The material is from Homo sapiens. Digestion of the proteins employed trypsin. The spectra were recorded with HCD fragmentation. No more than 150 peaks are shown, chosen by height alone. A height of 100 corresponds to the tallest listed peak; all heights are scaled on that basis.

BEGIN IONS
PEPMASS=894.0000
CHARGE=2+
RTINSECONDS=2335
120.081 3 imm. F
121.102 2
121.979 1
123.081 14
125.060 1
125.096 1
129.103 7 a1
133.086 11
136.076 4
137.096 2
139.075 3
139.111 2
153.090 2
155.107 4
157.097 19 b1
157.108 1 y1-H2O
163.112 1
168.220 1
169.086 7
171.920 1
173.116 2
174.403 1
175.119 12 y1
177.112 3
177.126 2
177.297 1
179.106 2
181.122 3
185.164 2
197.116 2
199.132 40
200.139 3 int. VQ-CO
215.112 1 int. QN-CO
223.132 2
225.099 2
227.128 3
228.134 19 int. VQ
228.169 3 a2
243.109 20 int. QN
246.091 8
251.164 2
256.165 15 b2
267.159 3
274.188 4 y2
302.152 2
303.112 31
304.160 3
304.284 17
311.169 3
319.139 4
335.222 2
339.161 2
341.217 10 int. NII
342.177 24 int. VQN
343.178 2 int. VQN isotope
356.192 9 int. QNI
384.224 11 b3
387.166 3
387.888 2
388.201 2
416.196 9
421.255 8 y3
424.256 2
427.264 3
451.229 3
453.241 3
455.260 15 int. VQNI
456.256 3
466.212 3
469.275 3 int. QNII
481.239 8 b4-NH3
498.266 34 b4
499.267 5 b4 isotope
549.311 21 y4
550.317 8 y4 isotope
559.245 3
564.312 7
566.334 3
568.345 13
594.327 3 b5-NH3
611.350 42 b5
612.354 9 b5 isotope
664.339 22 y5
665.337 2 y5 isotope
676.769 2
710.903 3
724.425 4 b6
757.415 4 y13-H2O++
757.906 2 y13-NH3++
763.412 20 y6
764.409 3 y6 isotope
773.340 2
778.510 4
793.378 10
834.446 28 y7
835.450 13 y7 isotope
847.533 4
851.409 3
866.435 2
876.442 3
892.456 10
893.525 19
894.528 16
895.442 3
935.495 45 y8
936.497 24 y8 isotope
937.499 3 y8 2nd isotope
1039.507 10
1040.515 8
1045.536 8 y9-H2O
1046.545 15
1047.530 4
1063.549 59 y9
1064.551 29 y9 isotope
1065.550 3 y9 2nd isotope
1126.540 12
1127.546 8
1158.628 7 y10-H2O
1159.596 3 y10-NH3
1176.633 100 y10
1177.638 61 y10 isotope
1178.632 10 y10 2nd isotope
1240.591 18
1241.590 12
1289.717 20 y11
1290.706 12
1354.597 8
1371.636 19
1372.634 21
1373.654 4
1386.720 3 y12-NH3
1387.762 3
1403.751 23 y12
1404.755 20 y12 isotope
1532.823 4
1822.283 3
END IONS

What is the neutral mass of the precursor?
Mass (neutral) 1785.985 Da, computed as (m/z − 1.00728) × 2.

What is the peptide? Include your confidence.
(carb)-LVQNIIQTAVDQFVR (prob. 0.99)

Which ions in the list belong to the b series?
b1, b2, b3, b4, b5 and b6.

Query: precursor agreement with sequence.
theoretical_mz=893.9941; error=+6.6 ppm.

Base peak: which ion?
m/z 1176.633 corresponds to y10, i.e. the last 10 residues (IQTAVDQFVR), charge 1+.